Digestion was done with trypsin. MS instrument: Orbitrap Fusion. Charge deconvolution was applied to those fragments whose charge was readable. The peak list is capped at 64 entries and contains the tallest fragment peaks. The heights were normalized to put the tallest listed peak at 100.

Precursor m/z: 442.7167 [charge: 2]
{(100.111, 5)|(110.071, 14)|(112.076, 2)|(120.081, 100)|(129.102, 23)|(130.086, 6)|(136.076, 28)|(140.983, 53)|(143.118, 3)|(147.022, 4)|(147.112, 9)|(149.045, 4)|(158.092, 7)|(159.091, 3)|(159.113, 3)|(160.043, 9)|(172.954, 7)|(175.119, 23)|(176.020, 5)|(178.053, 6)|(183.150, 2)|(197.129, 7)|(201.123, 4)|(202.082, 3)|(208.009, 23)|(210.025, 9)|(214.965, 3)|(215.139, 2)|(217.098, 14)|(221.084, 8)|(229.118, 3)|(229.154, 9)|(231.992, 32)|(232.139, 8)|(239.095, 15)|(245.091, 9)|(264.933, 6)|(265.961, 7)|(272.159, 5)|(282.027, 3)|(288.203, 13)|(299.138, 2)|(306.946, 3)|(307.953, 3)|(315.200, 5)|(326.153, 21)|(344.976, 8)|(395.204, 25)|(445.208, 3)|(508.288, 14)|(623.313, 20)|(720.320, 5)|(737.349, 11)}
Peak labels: y1 +R = 175.119, y2 +G = 232.139, y3 +Y = 395.204, y4 +I = 508.288, y5 +D = 623.313, y6 +N = 737.349, y1-NH3 = 158.092, y6-NH3 = 720.320, b2-NH3 = 245.091, internal DI-CO = 201.123, internal DI = 229.118, imm(F) = 120.081, imm(Y) = 136.076
Potential peptides:
* FNDIYGR, 0.99
Modifications: none
Molecular formula: C40H57N11O12
Theoretical neutral mass: 883.4188 Da
Precursor error: +0.0 ppm
Matched intensity: 41%
Observed mass: 883.419 Da